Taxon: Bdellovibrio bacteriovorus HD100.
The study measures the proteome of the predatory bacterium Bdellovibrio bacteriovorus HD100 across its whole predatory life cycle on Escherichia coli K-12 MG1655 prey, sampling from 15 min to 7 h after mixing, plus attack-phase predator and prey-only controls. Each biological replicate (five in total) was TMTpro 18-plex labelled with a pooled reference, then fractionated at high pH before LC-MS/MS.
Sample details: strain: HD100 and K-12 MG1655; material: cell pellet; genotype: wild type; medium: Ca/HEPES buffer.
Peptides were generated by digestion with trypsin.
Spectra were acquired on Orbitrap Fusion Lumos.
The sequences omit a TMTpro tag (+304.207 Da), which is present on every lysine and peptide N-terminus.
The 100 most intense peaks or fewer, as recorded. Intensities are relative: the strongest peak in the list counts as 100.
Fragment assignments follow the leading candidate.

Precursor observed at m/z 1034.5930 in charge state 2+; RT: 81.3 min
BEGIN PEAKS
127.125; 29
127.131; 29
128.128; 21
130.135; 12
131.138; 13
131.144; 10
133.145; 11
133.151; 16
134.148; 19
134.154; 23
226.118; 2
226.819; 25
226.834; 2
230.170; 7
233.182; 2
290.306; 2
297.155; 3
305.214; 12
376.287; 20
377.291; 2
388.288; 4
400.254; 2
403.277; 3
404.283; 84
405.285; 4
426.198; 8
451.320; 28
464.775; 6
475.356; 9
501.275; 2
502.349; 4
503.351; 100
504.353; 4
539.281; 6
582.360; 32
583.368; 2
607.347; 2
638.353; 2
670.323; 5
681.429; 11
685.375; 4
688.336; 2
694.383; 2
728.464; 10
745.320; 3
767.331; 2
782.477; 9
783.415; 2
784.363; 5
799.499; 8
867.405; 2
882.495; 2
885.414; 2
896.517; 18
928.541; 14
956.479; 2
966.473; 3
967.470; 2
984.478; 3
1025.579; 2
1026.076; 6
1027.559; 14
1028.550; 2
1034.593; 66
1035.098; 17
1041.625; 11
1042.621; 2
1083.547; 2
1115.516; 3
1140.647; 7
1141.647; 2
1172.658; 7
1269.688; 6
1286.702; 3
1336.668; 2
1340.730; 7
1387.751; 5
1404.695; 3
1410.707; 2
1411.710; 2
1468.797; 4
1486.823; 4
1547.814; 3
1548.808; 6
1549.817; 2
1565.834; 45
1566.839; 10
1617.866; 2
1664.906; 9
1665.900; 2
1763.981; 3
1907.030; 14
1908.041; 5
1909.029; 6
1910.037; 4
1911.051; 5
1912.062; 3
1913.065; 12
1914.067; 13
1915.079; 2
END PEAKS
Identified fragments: reporter 127.125, reporter 127.131, reporter 128.128, reporter 130.135, reporter 131.138, reporter 131.144, reporter 133.145, reporter 133.151, reporter 134.148, reporter 134.154, PQ internal 226.118, PQA internal 297.155, whole tag 305.214, a1 376.287, a1 iso1 377.291, b1 404.283, b1 iso1 405.285, PQAE internal 426.198, y1 451.320, a2 475.356, b2 503.351, b2 iso1 504.353, PQAEL internal 539.281, y2 582.360, y2 iso1 583.368, PQAELM internal 670.323, y3 681.429, b4 728.464, y4 782.477, y11++ 783.415, b5 799.499, y5 896.517, b6 928.541, precursor-H2O++ 1025.579, precursor-NH3++ 1026.076, y6 1027.559, precursor++ 1034.593, precursor++ iso1 1035.098, b7 1041.625, b7 iso1 1042.621, y7 1140.647, y7 iso1 1141.647, b8 1172.658, y8 1269.688, b9 1286.702, y9 1340.730, b10 1387.751, b11 1486.823, y11-H2O 1547.814, y11-NH3 1548.808, y11-NH3 iso1 1549.817, y11 1565.834, y11 iso1 1566.839, b12 1617.866, y12 1664.906, y12 iso1 1665.900
Proposed peptides:
#1 VVPQAELMNTVMK - near certain, 99%
Monoisotopic mass: 2067.1717 Da
Error: -0.1 ppm
Explained intensity: 82%
Bonds covered: 11 of 12
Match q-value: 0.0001
Organism: Bdellovibrio bacteriovorus
Order taken from the database: P3-Q4